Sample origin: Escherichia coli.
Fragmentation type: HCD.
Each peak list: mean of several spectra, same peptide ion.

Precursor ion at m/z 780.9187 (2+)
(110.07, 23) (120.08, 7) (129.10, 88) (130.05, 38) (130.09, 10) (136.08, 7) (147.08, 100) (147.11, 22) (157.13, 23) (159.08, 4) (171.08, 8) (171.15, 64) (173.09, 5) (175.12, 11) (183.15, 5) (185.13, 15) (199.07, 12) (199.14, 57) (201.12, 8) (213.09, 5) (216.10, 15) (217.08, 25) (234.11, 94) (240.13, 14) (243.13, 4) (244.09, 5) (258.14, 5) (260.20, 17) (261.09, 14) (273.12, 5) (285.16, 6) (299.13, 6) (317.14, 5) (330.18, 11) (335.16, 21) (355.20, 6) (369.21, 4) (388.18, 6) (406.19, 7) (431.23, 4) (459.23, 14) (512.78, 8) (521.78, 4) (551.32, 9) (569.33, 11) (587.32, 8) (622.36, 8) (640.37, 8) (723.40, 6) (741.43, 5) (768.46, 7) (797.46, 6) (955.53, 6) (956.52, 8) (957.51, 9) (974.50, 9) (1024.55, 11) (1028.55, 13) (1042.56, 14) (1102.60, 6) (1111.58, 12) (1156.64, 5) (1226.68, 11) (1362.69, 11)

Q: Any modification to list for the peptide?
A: No, nothing to report.

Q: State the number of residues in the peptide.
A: 15 residues long.

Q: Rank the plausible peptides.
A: VVMEKPLGTSLATSQ
Probability correct: 99%
Close rivals: none found

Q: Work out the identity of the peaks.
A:
147.08 → y_1
234.11 → y_2
335.16 → y_3
406.19 → y_4
1102.60 → y_11
1362.69 → y_13
199.14 → b_2
330.18 → b_3
459.23 → b_4
587.32 → b_5
797.46 → b_7
955.53 → b_9
1042.56 → b_10
521.78 → b_10 2+
1226.68 → b_12
130.05 → y_1-NH3
216.10 → y_2-H2O
217.08 → y_2-NH3
317.14 → y_3-H2O
388.18 → y_4-H2O
1024.55 → b_10-H2O
512.78 → b_10-H2O 2+
171.15 → a_2
431.23 → a_4
157.13 → int(LA-CO)
159.08 → int(GT)
173.09 → int(AT)
185.13 → int(LA)
201.12 → int(SL)
240.13 → int(EK-H2O)
258.14 → int(EK)
261.09 → int(ME)
355.20 → int(EKP)
369.21 → int(PLGT)
569.33 → int(PLGTSL)

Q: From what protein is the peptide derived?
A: Glucose-6-phosphate 1-dehydrogenase (zwf, P0AC53), residues 143 to 157.

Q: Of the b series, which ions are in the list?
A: b2, b3, b4, b5, b7, b9, b10 and b12.